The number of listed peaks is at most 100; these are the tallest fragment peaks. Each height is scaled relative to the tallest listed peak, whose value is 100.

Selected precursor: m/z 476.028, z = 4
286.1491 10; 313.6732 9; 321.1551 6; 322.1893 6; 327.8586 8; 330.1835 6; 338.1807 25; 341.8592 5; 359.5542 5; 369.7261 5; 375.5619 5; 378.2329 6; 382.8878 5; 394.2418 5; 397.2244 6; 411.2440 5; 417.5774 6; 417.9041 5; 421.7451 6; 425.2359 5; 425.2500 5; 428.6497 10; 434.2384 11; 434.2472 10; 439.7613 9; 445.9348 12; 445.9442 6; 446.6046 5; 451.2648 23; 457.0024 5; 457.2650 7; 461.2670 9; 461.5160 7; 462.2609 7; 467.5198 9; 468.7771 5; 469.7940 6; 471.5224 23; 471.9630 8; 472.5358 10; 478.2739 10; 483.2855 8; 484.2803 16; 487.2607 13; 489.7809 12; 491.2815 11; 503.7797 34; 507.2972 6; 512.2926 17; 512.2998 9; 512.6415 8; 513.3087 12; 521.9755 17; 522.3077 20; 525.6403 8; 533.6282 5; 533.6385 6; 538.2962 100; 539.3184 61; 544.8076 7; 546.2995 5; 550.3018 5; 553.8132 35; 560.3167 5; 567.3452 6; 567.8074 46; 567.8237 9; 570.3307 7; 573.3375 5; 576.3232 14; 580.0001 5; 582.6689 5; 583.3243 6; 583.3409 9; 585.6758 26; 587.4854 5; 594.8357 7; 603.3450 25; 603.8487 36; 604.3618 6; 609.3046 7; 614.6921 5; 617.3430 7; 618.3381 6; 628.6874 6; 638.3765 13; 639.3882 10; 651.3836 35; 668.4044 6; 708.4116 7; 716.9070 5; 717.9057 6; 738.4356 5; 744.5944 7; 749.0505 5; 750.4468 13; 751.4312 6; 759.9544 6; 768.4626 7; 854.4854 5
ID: (ac)-SRPSRLQRQVLSLYR
Reliability: 0.99
Modifications: acetylation on the N-terminus | Chemical formula: C82H141N29O23 | Calculated monoisotopic mass: 1900.0755 Da | Share of listed intensity explained: 49% | Bond coverage: 10 of 14 | Precursor neutral mass: 1900.083 Da | Residues whose order the peaks leave open: S1-R2, S4-R5, L6-Q7, Y14-R15
Ions assigned: 538.2962 (y4), 539.3184 (y13 3+), 567.8074 (b9-NH3 2+), 651.3836 (y5), 503.7797 (b8-NH3 2+), 338.1807 (y2), 451.2648 (y3), 471.5224 (prec-H2O 4+), 522.3077 (b13 3+ M+1), 512.2926 (b8 2+), 521.9755 (b13 3+), 484.2803 (b12 3+), 576.3232 (b9 2+), 750.4468 (y6), 638.3765 (y10 2+), 434.2384 (y3-NH3), 286.1491 (b2), 434.2472 (b7 2+), 439.7613 (y7 2+), 313.6732 (b5 2+), 617.3430 (b10-NH3 2+), 609.3046 (b5-NH3), 321.1551 (y2-NH3), 417.5774 (b10 3+), 759.9544 (y12 2+), 751.4312 (y12-NH3 2+), 425.2359 (b7-H2O 2+), 716.9070 (b12-H2O 2+), 738.4356 (int. PSRLQR), 341.8592 (b8 3+)

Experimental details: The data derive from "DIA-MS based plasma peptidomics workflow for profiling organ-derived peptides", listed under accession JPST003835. Taxonomy: Mus musculus. The sample: material: kidney; extract: endogenous peptide extract. Take into account that no protease digestion was applied to these peptides. Mass spectrometer: timsTOF HT.